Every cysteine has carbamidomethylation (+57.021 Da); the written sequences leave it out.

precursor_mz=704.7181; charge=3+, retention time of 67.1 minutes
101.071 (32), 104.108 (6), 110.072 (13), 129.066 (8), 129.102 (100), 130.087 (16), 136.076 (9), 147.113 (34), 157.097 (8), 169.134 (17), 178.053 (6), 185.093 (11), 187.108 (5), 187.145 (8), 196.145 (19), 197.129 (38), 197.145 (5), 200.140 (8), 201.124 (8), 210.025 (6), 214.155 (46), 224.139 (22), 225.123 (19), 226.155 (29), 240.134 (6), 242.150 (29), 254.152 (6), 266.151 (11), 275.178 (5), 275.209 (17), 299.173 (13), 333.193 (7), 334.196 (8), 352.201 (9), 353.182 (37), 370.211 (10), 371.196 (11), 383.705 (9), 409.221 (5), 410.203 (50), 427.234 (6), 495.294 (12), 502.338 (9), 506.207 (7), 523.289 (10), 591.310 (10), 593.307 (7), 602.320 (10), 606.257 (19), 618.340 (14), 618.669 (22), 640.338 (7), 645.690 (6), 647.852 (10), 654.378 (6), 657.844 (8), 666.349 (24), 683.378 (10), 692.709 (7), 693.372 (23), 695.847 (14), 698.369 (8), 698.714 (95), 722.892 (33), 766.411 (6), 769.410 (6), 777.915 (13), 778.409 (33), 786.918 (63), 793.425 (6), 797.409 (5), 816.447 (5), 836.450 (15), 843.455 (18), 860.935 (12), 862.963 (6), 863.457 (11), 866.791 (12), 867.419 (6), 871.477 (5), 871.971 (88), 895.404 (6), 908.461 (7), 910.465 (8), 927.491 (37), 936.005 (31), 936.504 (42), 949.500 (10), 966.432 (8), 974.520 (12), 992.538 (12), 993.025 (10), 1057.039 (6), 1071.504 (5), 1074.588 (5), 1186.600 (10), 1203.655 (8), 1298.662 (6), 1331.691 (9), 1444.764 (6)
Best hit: QLQGIQIQEAETRDQVKK
Confidence: very high
PTMs: none; Formula: C89H154N28O31; Mass error: -0.5 ppm; Intensity explained: 65%; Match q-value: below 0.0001; From protein: Rab GTPase-binding effector protein 1 (RABEP1, Q15276); Location: 542-559; Organism: Homo sapiens
Ions assigned: 147.113 (y1) | 275.209 (y2) | 502.338 (y4) | 1074.588 (y9) | 602.320 (y10(2+)) | 1331.691 (y11) | 666.349 (y11(2+)) | 1444.764 (y12) | 722.892 (y12(2+)) | 786.918 (y13(2+)) | 843.455 (y14(2+)) | 871.971 (y15(2+)) | 936.005 (y16(2+)) | 992.538 (y17(2+)) | 242.150 (b2) | 370.211 (b3) | 427.234 (b4) | 129.102 (y1-H2O) | 130.087 (y1-NH3) | 1186.600 (y10-NH3) | 593.307 (y10-H2O(2+)) | 657.844 (y11-NH3(2+)) | 777.915 (y13-H2O(2+)) | 778.409 (y13-NH3(2+)) | 862.963 (y15-H2O(2+)) | 863.457 (y15-NH3(2+)) | 927.491 (y16-NH3(2+)) | 224.139 (b2-H2O) | 225.123 (b2-NH3) | 352.201 (b3-H2O) | 353.182 (b3-NH3) | 409.221 (b4-H2O) | 410.203 (b4-NH3) | 523.289 (b5-NH3) | 797.409 (b14-NH3(2+)) | 860.935 (b15-H2O(2+)) | 910.465 (b16-H2O(2+)) | 974.520 (b17-H2O(2+)) | 101.071 (a1) | 214.155 (a2) | 698.714 (p-H2O(3+)) | 299.173 (internal LQG) | 936.504 (y16(2+) M+1)

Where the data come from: Sampled organism(s): Homo sapiens. Proteins were proteolysed with trypsin. The spectra were recorded with HCD fragmentation.